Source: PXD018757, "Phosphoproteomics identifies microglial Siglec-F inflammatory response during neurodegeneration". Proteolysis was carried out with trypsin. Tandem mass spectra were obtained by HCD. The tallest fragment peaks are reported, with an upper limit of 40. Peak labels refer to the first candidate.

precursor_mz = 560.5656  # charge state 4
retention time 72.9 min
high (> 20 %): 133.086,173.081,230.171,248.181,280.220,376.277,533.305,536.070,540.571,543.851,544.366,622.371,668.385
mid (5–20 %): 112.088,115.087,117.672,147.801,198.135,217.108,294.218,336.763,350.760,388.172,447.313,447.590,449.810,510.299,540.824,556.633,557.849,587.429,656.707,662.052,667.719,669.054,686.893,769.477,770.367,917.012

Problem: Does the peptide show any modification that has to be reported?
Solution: Yes, the peptide carries a TMT 6/10/11-plex tag on the N-terminus, a TMT 6/10/11-plex tag on K1, phosphorylation on S10 and a TMT 6/10/11-plex tag on K13.

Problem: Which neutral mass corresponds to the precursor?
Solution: That works out to 2238.233 Da: (m/z − 1.00728) × 4.

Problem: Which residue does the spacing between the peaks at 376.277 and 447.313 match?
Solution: It works out to 71.036, which fits alanine (A) (residue mass 71.037).

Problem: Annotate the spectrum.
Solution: {"376.277": "y1 +K(+229.16)", "447.313": "y2 +A", "544.366": "y3 +P", "770.367": "y11^2", "587.429": "b1 +(+229.16)-K(+229.16)", "294.218": "b1^2", "350.760": "b2^2 +L", "449.810": "b4^2 +PT", "557.849": "b6^2 +SE", "622.371": "b7^2 +E", "686.893": "b8^2 +E", "510.299": "b9^3 +R", "536.070": "p-H3PO4^4", "112.088": "imm R-NH3", "230.171": "cleaved tag"}

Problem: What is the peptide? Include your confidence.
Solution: (+229.16)-K(+229.16)LPTSEEERS(+79.97)PAK(+229.16) 0.99

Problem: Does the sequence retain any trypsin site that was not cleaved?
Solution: Missed sites: 2, after K1 and R9.

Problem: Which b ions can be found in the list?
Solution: b1, b2, b4, b6, b7, b8 and b9.

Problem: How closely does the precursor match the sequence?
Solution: Calculated m/z 560.5630 implies an error of +4.6 ppm.

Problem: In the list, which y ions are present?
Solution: y1, y2, y3 and y11.